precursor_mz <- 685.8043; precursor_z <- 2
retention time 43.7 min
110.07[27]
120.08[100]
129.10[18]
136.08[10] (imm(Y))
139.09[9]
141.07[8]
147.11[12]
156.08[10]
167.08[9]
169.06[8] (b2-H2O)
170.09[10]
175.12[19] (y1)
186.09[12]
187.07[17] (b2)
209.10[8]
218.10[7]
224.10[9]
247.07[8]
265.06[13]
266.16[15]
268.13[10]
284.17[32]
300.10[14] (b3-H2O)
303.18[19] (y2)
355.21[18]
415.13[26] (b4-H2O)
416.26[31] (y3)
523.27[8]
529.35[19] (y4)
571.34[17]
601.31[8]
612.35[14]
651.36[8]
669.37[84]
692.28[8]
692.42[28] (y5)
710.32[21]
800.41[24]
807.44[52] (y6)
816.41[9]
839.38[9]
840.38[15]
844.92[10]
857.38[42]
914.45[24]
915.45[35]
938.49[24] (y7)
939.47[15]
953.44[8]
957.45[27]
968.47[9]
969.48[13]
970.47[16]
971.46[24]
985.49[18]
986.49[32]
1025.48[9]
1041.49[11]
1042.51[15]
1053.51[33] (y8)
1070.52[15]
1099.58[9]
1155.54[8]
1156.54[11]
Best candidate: EGMDMN(+0.98)YIIQR, probability 99%
Modified residues: deamidation on N6
Elemental formula: C57H91N15O20S2
Theoretical neutral mass: 1369.6006 Da
Intensity explained: 25%
Bonds covered: 9 of 10
Source protein: SAP30-binding protein (SAP30BP, Q9UHR5)
Position in protein: 145-155

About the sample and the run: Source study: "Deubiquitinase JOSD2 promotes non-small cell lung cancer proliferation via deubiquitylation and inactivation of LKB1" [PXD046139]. In terms of species, the sample is from Homo sapiens. Sample conditions: material: cell lysate affinity pull-down. Digest: trypsin. The instrument was Q Exactive Plus, and the fragmentation method was HCD.